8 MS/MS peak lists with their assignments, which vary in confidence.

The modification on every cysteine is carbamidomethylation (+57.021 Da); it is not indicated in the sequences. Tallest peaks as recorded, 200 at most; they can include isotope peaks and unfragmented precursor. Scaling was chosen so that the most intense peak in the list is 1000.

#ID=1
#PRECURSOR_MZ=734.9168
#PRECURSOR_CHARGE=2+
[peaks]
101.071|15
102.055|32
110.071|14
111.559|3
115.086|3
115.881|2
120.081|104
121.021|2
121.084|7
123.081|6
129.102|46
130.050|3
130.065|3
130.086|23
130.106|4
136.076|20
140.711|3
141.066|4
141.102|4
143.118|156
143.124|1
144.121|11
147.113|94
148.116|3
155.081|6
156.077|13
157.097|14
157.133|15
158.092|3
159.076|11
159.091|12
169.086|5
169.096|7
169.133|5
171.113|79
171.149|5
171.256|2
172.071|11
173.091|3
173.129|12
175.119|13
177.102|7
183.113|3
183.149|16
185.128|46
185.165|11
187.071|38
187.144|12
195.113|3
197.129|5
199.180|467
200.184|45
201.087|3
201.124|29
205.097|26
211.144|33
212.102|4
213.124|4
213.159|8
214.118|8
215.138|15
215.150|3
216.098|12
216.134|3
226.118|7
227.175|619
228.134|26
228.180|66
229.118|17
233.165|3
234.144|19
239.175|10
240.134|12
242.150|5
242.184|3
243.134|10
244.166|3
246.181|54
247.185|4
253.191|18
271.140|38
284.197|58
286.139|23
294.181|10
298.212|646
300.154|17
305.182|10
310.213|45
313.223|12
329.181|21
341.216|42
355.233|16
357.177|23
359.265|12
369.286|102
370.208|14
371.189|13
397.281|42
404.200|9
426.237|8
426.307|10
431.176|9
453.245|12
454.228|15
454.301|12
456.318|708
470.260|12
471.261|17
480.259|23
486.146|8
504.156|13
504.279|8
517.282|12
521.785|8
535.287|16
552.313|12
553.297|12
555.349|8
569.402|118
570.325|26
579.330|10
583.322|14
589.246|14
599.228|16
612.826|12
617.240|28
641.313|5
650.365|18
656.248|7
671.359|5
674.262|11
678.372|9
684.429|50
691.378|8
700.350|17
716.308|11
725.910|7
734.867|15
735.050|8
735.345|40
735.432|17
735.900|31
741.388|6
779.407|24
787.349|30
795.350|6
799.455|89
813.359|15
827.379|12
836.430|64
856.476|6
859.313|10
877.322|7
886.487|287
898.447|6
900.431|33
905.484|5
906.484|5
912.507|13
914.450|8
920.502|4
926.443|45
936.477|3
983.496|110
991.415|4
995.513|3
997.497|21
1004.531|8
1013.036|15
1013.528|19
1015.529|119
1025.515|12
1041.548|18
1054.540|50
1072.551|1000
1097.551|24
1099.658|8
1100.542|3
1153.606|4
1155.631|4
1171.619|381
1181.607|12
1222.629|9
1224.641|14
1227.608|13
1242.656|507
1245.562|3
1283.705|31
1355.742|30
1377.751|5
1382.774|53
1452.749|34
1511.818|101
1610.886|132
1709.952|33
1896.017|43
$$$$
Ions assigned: y1+ at 147.113, y2+ at 246.181, y3+ at 359.265, y4+ at 456.318, y5+ at 569.402, y6+ at 684.429, y7+ at 799.455, y8+ at 886.487, y9+ at 1015.529, y10+ at 1072.551, y11+ at 1171.619, y12+ at 1242.656, y13+ at 1355.742, y13++ at 678.372, b2+ at 227.175, b3+ at 298.212, b4+ at 397.281, b5+ at 454.301, b9+ at 900.431, y1-H2O+ at 129.102, y1-NH3+ at 130.086, y10-H2O+ at 1054.540, y11-H2O+ at 1153.606, y12-H2O+ at 1224.641, y12-H2O++ at 612.826, b10-H2O+ at 995.513, a2+ at 199.180, a4+ at 369.286, a5+ at 426.307, p-H2O++ at 725.910, int. AV-CO at 143.118, int. VG at 157.097, int. LA-CO at 157.133, int. GE-CO at 159.076, int. AV at 171.113, int. IP-CO at 183.149, int. LA at 185.128, int. LV-CO at 185.165, int. GE at 187.071, int. DI-CO at 201.124, int. IP at 211.144, int. LV at 213.159, int. AVG at 228.134, int. DI at 229.118, int. LAV at 284.197, int. VGE at 286.139, int. PLV at 310.213, int. LAVG at 341.216, int. AVGE at 357.177, int. SDDI at 431.176, imm(E) at 102.055, int. AV-CO M+1 at 144.121, y1+ M+1 at 148.116, a2+ M+1 at 200.184, b2+ M+1 at 228.180, y2+ M+1 at 247.185
Suggested sequence: ILAVGESDDIPLVK, 75%; another sequence or form, 25%

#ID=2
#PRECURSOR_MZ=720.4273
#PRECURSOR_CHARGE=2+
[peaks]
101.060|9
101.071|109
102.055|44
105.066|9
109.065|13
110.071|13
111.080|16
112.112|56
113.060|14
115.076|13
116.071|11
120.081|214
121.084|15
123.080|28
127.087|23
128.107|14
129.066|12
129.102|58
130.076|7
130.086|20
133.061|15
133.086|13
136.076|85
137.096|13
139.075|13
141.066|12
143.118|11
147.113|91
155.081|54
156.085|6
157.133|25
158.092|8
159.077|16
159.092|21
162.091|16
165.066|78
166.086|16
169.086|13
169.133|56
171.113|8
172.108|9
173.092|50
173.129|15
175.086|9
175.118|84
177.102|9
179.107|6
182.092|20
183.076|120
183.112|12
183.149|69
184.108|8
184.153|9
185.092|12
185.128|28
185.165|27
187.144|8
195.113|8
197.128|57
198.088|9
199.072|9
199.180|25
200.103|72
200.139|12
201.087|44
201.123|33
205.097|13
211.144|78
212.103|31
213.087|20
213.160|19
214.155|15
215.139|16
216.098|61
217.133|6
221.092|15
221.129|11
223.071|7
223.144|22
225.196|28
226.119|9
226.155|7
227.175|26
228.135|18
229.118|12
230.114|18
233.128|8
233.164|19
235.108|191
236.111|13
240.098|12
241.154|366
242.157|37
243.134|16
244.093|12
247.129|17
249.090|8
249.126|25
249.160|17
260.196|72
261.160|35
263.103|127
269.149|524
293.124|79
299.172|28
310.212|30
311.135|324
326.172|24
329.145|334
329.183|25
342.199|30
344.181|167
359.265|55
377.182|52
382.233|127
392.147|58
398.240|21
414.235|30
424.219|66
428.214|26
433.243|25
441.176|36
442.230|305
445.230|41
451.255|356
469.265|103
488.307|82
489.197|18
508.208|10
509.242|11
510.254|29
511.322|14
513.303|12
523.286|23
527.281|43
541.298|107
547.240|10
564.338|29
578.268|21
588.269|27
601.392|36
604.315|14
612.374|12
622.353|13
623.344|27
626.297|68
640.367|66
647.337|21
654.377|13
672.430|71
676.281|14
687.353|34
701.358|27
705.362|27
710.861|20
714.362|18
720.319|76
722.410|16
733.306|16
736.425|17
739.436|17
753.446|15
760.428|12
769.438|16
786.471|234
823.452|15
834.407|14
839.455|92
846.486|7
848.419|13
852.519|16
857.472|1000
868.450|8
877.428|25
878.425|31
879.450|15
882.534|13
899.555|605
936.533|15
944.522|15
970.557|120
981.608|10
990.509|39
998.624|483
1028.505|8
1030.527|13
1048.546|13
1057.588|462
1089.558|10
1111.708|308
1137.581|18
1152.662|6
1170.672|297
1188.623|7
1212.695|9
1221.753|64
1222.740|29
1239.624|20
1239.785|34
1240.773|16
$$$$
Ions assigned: y1+ at 147.113, y2+ at 260.196, y3+ at 359.265, y4+ at 488.307, y5+ at 601.392, y6+ at 672.430, y7+ at 786.471, y8+ at 899.555, y9+ at 998.624, y10+ at 1111.708, b2+ at 201.087, b3+ at 329.145, b4+ at 442.230, b5+ at 541.298, b6+ at 654.377, b8+ at 839.455, y1-H2O+ at 129.102, y1-NH3+ at 130.086, y7-NH3+ at 769.438, y8-NH3+ at 882.534, y11-H2O+ at 1221.753, y11-NH3+ at 1222.740, b2-H2O+ at 183.076, b3-H2O+ at 311.135, b4-H2O+ at 424.219, b5-H2O+ at 523.286, a2+ at 173.092, a4+ at 414.235, a5+ at 513.303, int. LNA at 299.172, int. SQL at 329.183, int. VLNA at 398.240, int. NAIE at 428.214, imm(Q) at 101.071, imm(E) at 102.055
Suggested sequence: [Acetyl]-ASQLVLNAIEVLK, 55%; another sequence or form, 45%

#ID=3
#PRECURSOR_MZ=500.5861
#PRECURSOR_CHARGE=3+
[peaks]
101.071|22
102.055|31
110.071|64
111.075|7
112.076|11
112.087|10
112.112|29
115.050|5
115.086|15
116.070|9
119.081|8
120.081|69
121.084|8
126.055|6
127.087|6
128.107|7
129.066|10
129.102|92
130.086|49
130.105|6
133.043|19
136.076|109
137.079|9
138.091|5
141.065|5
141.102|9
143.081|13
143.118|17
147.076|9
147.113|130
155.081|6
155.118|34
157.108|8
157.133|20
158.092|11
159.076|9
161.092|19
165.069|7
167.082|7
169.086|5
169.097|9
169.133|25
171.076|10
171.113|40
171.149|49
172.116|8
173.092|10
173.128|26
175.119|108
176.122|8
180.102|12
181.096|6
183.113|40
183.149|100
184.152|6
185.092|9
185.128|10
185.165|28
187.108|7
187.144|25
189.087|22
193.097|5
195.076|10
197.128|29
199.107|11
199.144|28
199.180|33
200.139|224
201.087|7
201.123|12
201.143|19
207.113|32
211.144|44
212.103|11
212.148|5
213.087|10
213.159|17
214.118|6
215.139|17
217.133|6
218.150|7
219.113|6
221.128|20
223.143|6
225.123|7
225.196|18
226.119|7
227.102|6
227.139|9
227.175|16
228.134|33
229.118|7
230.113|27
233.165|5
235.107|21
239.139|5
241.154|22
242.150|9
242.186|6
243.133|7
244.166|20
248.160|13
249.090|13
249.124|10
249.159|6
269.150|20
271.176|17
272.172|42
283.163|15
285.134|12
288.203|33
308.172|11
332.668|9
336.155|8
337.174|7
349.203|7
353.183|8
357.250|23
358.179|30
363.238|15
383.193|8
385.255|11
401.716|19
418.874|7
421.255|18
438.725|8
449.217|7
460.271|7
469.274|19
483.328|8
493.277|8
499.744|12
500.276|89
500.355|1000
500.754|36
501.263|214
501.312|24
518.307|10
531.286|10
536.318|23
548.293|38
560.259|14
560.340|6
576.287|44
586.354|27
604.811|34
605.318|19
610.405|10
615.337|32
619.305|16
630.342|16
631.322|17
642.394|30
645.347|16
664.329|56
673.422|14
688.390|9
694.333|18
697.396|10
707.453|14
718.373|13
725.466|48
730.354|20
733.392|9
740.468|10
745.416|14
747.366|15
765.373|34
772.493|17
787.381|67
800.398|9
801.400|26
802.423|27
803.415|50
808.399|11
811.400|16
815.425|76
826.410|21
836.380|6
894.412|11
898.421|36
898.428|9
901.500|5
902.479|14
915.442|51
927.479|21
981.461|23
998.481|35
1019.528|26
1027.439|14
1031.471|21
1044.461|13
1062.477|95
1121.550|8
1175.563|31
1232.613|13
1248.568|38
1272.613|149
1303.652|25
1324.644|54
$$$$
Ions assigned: y1+ at 175.119, y3+ at 421.255, y5+ at 615.337, y5++ at 308.172, y7+ at 787.381, y8+ at 915.442, y9+ at 1062.477, y10+ at 1175.563, y11+ at 1272.613, b2+ at 228.134, y1-H2O+ at 157.108, y1-NH3+ at 158.092, y8-NH3+ at 898.421, y9-CH4SO+ at 998.481, a2+ at 200.139, int. PIM[Oxidation] at 358.179, imm(Q) at 101.071, imm(H) at 110.071, imm(R-NH3) at 112.087, imm(F) at 120.081, imm(H) M+1 at 111.075, imm(F) M+1 at 121.084, y1+ M+1 at 176.122, a2+ M+1 at 201.143
Suggested sequence: NLPIM[Oxidation]QGN[Deamidated]GHFVR, 98%
Chemical formula: C65H102N20O19S
Error: +0.9 ppm
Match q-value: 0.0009

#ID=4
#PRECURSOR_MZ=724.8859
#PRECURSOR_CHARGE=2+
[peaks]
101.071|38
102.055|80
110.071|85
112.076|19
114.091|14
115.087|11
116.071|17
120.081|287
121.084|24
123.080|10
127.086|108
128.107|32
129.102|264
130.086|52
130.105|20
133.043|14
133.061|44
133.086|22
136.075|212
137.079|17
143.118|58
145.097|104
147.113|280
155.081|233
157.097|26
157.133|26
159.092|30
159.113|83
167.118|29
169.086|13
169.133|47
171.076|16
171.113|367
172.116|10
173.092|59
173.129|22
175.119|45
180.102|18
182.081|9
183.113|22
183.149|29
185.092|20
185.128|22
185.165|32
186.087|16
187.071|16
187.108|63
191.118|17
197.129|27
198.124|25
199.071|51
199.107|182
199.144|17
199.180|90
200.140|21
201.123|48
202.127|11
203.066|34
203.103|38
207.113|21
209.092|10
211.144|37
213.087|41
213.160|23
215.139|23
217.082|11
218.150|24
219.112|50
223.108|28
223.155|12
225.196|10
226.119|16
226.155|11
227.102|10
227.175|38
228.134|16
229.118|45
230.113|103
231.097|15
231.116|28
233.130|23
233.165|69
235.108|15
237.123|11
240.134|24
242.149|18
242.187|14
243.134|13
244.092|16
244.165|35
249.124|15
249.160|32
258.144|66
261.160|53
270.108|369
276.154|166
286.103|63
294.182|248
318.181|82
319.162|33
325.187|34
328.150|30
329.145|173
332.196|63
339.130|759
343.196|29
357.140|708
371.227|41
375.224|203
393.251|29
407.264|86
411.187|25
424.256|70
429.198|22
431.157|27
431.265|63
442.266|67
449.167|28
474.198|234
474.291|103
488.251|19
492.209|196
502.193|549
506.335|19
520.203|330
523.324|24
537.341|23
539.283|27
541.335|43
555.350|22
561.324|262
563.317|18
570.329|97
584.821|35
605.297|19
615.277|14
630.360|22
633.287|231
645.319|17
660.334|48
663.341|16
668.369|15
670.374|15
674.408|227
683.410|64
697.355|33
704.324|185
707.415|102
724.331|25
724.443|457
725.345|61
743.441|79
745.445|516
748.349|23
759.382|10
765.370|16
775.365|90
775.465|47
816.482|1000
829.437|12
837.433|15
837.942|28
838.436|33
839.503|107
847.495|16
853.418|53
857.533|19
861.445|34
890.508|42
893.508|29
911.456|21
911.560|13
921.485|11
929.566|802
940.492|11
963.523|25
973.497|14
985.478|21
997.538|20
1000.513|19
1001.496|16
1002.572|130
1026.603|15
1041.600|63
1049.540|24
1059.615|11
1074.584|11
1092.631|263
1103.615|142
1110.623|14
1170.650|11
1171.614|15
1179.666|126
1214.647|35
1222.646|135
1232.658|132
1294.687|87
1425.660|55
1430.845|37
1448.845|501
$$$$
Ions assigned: y1+ at 147.113, y2+ at 276.154, y3+ at 375.224, y4+ at 474.291, y5+ at 561.324, y6+ at 674.408, y7+ at 745.445, y8+ at 816.482, y9+ at 929.566, y10+ at 1092.631, y11+ at 1179.666, y12+ at 1294.687, b2+ at 155.081, b3+ at 270.108, b4+ at 357.140, b5+ at 520.203, b6+ at 633.287, b7+ at 704.324, b8+ at 775.365, y1-H2O+ at 129.102, y1-NH3+ at 130.086, y2-H2O+ at 258.144, y9-H2O+ at 911.560, b4-H2O+ at 339.130, b5-H2O+ at 502.193, b6-H2O+ at 615.277, a2+ at 127.086, a4+ at 329.145, a5+ at 492.209, int. LA-CO at 157.133, int. SV-CO at 159.113, int. LS-CO at 173.129, int. LS-H2O at 183.113, int. LA at 185.128, int. SV at 187.108, int. VV at 199.144, int. LS at 201.123, int. DS at 203.066, int. VE at 229.118, int. AALS at 343.196, int. ALSV at 371.227, imm(E) at 102.055, imm(Y) at 136.075, y1-H2O+ M+1 at 130.105, imm(Y) M+1 at 137.079, int. LS M+1 at 202.127
Suggested sequence: [Delta:H(2)C(2)]-AGDSYLAALSVVEK, 90%
Error: +1.0 ppm
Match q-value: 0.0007

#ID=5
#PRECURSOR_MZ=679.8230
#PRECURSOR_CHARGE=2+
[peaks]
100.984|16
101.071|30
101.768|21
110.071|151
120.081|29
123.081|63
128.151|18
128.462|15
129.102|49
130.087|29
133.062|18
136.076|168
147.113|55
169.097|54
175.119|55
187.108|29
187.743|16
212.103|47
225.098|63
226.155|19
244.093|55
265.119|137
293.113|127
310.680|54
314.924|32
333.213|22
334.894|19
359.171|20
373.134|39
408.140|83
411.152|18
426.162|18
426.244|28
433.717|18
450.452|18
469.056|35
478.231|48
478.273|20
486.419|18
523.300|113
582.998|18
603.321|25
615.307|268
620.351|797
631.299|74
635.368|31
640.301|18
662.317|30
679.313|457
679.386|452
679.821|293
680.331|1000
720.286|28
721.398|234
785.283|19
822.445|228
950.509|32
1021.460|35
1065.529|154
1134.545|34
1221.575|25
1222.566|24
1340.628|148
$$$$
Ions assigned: y1+ at 175.119, y4+ at 426.244, y5+ at 523.300, y6+ at 620.351, y6++ at 310.680, y7+ at 721.398, y8+ at 822.445, y9+ at 950.509, y10+ at 1065.529, b2+ at 293.113, b3+ at 408.140, y6-NH3+ at 603.321, b6-H2O+ at 720.286, a2+ at 265.119, int. DQ at 244.093, int. EDQ at 373.134, imm(Q) at 101.071, imm(Y) at 136.076
Suggested sequence: YEDQTTPPPGPR picked at isotope +1, 99%
Chemical formula: C59H88N16O21
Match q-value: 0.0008

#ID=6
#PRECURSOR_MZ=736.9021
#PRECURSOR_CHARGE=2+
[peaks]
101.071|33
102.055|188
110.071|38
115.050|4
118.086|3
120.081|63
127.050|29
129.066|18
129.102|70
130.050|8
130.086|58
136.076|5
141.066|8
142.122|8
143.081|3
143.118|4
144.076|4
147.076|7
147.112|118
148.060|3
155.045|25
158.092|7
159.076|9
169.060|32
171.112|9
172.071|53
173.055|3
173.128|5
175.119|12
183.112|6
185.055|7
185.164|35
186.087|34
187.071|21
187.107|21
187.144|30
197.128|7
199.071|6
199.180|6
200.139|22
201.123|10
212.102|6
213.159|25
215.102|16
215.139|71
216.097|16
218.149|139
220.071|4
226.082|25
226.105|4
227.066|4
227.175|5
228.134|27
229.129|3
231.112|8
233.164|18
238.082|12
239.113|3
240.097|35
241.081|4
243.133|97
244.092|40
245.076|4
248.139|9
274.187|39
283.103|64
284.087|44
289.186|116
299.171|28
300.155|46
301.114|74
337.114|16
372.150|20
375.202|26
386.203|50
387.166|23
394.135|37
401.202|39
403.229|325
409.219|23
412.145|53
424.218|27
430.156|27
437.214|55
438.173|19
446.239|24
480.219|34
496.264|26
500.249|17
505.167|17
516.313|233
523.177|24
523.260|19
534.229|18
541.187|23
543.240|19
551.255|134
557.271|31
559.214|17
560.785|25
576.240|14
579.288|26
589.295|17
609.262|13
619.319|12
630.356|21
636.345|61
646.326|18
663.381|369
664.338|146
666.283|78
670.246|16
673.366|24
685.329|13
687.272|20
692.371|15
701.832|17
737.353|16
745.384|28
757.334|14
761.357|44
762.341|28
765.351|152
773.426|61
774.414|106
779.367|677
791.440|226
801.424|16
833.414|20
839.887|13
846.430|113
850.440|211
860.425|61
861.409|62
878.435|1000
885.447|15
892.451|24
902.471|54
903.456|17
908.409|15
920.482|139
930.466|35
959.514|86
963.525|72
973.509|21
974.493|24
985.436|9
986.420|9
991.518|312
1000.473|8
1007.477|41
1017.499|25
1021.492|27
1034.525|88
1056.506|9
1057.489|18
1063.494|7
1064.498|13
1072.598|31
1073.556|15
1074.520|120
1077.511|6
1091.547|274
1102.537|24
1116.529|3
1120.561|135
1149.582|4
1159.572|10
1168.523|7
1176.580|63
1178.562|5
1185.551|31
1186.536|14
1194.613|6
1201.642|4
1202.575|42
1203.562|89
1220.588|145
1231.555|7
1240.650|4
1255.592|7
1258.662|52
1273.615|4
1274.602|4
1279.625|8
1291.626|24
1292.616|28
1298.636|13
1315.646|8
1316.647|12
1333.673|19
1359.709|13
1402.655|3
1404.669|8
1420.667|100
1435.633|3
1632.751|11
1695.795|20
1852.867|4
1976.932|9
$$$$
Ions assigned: y1+ at 175.119, y2+ at 274.187, y5+ at 630.356, y6+ at 745.384, y7+ at 846.430, y8+ at 959.514, y9+ at 1072.598, y10+ at 1201.642, y11+ at 1258.662, y12+ at 1359.709, b2+ at 215.139, b4+ at 401.202, y1-NH3+ at 158.092, y11-H2O+ at 1240.650, b2-H2O+ at 197.128, a2+ at 187.144, imm(Q) at 101.071, imm(E) at 102.055
Suggested sequence: ITGELLTDQLDVR, 80%; another sequence or form, 20%

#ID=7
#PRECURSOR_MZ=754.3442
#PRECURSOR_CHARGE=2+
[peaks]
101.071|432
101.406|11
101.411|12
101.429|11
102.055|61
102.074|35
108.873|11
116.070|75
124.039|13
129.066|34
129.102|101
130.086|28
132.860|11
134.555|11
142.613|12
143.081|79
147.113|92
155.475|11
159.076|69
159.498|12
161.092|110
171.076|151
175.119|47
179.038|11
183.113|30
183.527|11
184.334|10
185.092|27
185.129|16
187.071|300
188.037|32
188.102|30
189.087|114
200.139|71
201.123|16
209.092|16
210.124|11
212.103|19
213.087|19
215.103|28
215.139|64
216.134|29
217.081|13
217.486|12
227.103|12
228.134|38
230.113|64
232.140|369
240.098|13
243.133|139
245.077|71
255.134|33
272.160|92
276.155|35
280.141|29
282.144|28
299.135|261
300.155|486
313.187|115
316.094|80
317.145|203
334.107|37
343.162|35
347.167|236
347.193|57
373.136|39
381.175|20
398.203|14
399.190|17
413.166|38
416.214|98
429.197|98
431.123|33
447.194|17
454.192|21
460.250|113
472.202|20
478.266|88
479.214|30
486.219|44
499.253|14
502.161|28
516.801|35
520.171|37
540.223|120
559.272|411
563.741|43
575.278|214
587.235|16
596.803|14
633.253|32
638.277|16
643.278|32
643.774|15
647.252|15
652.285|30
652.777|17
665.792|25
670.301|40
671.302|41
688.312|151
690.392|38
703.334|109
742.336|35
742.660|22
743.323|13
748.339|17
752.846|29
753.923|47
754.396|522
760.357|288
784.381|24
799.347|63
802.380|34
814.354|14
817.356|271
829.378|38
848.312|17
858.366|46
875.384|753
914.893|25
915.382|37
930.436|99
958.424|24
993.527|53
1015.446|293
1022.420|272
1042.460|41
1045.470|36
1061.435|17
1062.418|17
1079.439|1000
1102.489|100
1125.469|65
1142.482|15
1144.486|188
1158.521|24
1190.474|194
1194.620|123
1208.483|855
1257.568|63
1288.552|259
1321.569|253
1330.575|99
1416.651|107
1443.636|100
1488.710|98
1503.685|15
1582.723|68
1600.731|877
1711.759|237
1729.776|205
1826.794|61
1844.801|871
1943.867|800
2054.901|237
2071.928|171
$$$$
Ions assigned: y1+ at 175.119, y2+ at 232.140, y3+ at 347.167, y4+ at 460.250, b2+ at 187.071, b3+ at 300.155, b4+ at 429.197, b5+ at 486.219, b3-H2O+ at 282.144, a2+ at 159.076, a3+ at 272.160, imm(Q) at 101.071, imm(E) at 102.055
Suggested sequence: DAIEGMNGQELDGR picked at isotope +3, 85%; another sequence or form, 15%
Chemical formula: C59H97N19O25S

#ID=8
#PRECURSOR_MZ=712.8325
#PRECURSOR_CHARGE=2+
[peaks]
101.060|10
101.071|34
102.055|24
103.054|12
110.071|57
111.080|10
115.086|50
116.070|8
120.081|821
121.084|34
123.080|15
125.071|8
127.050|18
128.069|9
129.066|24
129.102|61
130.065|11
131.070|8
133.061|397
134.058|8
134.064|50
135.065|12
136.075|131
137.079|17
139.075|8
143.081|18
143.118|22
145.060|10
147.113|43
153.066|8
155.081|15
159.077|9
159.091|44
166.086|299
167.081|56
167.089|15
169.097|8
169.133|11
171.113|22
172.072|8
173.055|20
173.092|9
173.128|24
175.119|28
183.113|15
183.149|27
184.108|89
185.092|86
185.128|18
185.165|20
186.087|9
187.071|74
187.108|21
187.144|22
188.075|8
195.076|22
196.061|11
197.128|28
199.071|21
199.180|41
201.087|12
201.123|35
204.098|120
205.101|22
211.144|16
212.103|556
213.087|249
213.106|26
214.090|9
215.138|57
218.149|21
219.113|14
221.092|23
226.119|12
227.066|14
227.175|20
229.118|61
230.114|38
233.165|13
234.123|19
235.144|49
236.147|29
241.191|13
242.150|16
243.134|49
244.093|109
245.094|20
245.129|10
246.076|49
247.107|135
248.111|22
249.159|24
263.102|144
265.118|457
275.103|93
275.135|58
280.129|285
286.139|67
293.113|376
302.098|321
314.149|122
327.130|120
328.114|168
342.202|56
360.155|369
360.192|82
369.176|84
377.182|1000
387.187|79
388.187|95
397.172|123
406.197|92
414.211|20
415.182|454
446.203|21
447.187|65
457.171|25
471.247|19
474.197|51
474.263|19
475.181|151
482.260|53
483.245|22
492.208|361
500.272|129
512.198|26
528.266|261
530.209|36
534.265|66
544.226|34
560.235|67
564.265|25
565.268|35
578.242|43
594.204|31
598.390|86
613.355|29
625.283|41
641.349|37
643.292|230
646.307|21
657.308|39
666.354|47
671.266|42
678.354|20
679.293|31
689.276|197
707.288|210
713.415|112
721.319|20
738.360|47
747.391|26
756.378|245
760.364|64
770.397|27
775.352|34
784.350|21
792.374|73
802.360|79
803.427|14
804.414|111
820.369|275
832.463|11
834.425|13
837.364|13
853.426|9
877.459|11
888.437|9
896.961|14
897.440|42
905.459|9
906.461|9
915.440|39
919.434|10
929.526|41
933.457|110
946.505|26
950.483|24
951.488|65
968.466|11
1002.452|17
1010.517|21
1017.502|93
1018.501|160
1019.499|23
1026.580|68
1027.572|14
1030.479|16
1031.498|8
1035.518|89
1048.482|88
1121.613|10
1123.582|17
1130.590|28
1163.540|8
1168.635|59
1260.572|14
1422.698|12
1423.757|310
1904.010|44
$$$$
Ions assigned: y1+ at 166.086, y2+ at 280.129, y3+ at 377.182, y4+ at 492.208, b2+ at 293.113, b3+ at 406.197, b5+ at 578.242, b6+ at 707.288, b7+ at 820.369, b8+ at 933.457, b9+ at 1048.482, y2-NH3+ at 263.102, y3-NH3+ at 360.155, y4-H2O+ at 474.197, y4-NH3+ at 475.181, b2-H2O+ at 275.103, b3-H2O+ at 388.187, b5-H2O+ at 560.235, b6-H2O+ at 689.276, b7-H2O+ at 802.360, b8-H2O+ at 915.440, b9-H2O+ at 1030.479, a1+ at 102.055, a2+ at 265.118, a6+ at 679.293, a7+ at 792.374, a8+ at 905.459, int. N[Deamidated]G-CO at 145.060, int. GE-CO at 159.077, int. N[Deamidated]G at 173.055, int. PN-CO at 184.108, int. DP-CO at 185.092, int. GE at 187.071, int. LI-CO at 199.180, int. LN[Deamidated]-CO at 201.123, int. PN at 212.103, int. DP at 213.087, int. EL-CO at 215.138, int. LI at 227.175, int. LN[Deamidated] at 229.118, int. EL at 243.134, int. LN[Deamidated]G at 286.139, int. N[Deamidated]GE at 302.098, int. DPN at 327.130, int. LID at 342.202, int. LN[Deamidated]GE at 415.182, int. ELID at 471.247, imm(F) at 120.081, imm(Y) at 136.075, imm(F) M+1 at 121.084, imm(Y) M+1 at 137.079, y1+ M+1 at 167.089, int. GE M+1 at 188.075, int. PN M+1 at 213.106, int. DP M+1 at 214.090, a8+ M+1 at 906.461
Suggested sequence: EYLN[Deamidated]GELIDPNF, 98%
Chemical formula: C65H93N13O23
Error: -0.2 ppm
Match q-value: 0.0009

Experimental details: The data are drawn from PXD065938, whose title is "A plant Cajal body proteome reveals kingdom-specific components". The sample was taken from Nicotiana benthamiana. Enzymatic digestion was performed using trypsin. Processing: isotope clusters collapsed and converted to charge 1; other peaks left as measured.